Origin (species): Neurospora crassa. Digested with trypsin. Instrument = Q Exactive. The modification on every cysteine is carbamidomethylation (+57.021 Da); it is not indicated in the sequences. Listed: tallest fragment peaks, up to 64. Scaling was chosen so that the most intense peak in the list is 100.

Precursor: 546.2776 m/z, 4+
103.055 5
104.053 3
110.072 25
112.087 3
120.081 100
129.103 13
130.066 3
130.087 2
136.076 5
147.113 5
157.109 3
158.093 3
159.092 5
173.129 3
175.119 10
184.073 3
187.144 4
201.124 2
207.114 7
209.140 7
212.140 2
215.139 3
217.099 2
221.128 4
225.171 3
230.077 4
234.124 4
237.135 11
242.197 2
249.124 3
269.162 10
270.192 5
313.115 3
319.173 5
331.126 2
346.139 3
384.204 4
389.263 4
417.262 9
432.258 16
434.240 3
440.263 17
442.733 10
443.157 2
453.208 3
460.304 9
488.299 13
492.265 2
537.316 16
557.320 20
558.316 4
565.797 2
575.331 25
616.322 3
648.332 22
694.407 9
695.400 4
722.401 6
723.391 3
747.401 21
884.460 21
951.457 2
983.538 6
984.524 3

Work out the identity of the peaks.
175.119 is y1+, 319.173 is y3+, 432.258 is y4+, 648.332 is y6+, 747.401 is y7+, 884.460 is y8+, 442.733 is y8++, 983.538 is y9+, 492.265 is y9++, 565.797 is y10++, 616.322 is y11++, 270.192 is b2+, 417.262 is b3+, 488.299 is b4+, 575.331 is b5+, 722.401 is b6+, 157.109 is y1-H2O+, 158.093 is y1-NH3+, 557.320 is b5-H2O+, 242.197 is a2+, 389.263 is a3+, 460.304 is a4+, 694.407 is a6+, 173.129 is int(VT-CO), 201.124 is int(VT), 209.140 is int(VH-CO), 221.128 is int(TF-CO), 230.077 is int(ND), 237.135 is int(VH), 249.124 is int(TF), 313.115 is int(NDT-H2O), 331.126 is int(NDT), 384.204 is int(FVH), 453.208 is int(HVTD), 110.072 is imm. H, 112.087 is imm. R-NH3, 120.081 is imm. F

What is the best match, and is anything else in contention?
{"RIFASFNDTFVHVTDLSGR": 0.99}

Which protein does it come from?
Small ribosomal subunit protein uS11 (rps-14, P19115), residues 31 to 49.

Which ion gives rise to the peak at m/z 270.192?
At m/z 270.192 the ion is b2+, which denotes the first 2 residues (RI), charge 1+.